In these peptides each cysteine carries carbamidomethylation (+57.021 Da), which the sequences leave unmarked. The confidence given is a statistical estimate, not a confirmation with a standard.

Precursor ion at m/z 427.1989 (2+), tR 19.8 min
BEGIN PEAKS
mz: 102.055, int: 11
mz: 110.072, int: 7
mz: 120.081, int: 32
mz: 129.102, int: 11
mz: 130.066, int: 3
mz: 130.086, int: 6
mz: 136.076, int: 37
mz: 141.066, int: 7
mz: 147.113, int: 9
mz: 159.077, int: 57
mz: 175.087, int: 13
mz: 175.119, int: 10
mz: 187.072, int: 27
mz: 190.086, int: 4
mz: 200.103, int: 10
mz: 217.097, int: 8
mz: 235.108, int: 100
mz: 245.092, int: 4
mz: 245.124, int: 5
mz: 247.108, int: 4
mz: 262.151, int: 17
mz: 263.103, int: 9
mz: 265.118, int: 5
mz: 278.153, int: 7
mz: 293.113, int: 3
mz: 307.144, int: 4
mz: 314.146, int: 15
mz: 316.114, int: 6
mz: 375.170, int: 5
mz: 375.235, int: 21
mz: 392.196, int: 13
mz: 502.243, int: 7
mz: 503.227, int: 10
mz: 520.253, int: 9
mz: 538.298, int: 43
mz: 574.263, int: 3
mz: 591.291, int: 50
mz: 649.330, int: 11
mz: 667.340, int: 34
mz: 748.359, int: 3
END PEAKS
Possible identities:
  DFAQNMK	0.99
Modified residues: none
Chemical formula: C36H56N10O12S
Monoisotopic mass: 852.3800 Da
Precursor error: +3.8 ppm
Explained intensity: 47%
Backbone bonds with an ion: 5 of 6
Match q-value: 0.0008
Peak identities:
  120.08 imm. F
  129.10 y1-H2O
  130.09 y1-NH3
  147.11 y1
  200.10 internal-AQ
  235.11 a2
  245.09 b2-H2O
  263.10 b2
  278.15 y2
  314.15 internal-AQN
  375.17 y3-NH3
  392.20 y3
  502.24 y4-H2O
  503.23 y4-NH3
  520.25 y4
  574.26 y5-NH3
  591.29 y5

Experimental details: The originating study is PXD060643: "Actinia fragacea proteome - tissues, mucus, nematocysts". organism=Actinia fragacea. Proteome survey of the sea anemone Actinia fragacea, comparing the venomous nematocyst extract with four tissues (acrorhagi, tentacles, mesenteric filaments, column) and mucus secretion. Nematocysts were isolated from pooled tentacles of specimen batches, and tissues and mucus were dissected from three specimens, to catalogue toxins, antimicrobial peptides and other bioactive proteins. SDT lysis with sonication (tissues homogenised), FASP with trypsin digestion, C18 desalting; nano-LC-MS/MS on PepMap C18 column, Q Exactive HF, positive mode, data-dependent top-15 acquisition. The sample: extract: SDT buffer protein extract, trypsin digest. Proteins were digested with trypsin. Fragmentation: HCD; instrument: Q Exactive HF.